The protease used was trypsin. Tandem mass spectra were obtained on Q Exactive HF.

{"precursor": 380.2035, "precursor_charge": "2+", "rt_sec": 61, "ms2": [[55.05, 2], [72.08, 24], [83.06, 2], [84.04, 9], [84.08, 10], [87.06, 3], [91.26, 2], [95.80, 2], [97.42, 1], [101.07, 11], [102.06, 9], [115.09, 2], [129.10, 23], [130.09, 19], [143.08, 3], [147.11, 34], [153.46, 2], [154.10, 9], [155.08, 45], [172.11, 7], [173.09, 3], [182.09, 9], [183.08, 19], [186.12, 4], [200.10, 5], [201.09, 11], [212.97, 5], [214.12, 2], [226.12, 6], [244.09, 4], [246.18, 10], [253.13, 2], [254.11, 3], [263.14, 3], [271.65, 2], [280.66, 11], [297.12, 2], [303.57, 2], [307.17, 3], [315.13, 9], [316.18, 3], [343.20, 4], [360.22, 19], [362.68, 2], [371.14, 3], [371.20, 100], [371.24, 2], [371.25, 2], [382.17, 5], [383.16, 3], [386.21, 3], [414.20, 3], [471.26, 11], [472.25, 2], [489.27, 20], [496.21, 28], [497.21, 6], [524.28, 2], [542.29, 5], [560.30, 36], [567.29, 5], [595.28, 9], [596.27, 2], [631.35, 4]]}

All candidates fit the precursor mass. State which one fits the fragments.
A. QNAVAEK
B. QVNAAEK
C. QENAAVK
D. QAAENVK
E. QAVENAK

Choice D (QAAENVK). b and y ions with a match: 3 for A, 3 for B, 4 for C, 9 for D and 6 for E.

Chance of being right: 99%
Peaks accounted for: 371.20 parent-H2O++, 560.30 y5, 147.11 y1, 496.21 b5-H2O, 72.08 immonium V, 129.10 y1-H2O, 489.27 y4, 183.08 b2-NH3, 130.09 y1-NH3, 360.22 y3, 201.09 int. AE, 471.26 y4-H2O, 280.66 y5++, 101.07 a1, 246.18 y2, 84.08 immonium K-NH3, 102.06 immonium E, 595.28 b6-H2O, 84.04 immonium E-H2O, 315.13 int. AEN, 182.09 b2-H2O, 172.11 a2, 382.17 b4-H2O, 542.29 y5-H2O, 200.10 b2, 343.20 y3-NH3, 244.09 int. EN, 631.35 y6, 143.08 int. AA, 173.09 int. AE-CO, 307.17 y6-H2O++, 316.18 y6++, 383.16 b4-NH3, 254.11 b3-NH3, 414.20 int. AENV, 87.06 immonium N, 596.27 b6-NH3, 271.65 y5-H2O++, 115.09 int. AA-CO, 297.12 int. AEN-H2O, 253.13 b3-H2O